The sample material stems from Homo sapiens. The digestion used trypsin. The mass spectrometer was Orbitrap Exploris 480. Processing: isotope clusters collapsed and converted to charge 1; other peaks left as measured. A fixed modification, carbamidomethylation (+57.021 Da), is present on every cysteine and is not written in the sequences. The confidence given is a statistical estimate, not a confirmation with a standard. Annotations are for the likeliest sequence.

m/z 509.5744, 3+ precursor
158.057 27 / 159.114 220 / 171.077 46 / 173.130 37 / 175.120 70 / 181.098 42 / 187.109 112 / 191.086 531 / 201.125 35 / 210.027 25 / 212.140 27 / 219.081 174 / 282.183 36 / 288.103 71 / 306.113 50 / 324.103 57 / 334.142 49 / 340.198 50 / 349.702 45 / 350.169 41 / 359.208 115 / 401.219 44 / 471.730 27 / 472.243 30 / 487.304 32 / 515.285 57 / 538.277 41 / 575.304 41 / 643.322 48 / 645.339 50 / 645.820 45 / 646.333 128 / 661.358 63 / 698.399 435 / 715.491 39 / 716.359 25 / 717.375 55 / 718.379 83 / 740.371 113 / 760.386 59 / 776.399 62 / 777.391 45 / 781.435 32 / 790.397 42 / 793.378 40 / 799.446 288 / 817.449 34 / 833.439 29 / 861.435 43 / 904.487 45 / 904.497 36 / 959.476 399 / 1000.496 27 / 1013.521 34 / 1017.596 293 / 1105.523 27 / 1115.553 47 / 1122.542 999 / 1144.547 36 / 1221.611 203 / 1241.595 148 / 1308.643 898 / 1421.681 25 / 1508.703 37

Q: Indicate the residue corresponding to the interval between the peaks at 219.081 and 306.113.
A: They sit 87.032 apart, and that matches serine (S) (residue mass 87.032).

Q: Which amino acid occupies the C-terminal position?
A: It is arginine (R).

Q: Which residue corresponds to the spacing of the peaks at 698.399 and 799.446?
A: It works out to 101.047, which fits threonine (T) (residue mass 101.048).

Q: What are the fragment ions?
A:
159.114,internal SV-CO
175.120,y1
187.109,internal SV
191.086,a2
219.081,b2
288.103,b3-H2O
306.113,b3
324.103,internal YC
340.198,internal PNK
349.702,y6^2
359.208,y3
471.730,y8-NH3^2
487.304,y4
645.820,y11-H2O^2
698.399,y6
781.435,y7-H2O
799.446,y7
959.476,y8
1105.523,y9-NH3
1122.542,y9
1221.611,y10
1308.643,y11
1421.681,y12-H2O

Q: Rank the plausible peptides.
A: SMSVYCTPNKPSR, 99%

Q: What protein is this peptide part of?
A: Sarcoplasmic/endoplasmic reticulum calcium ATPase 2 (ATP2A2, P16615), residues 493 to 505.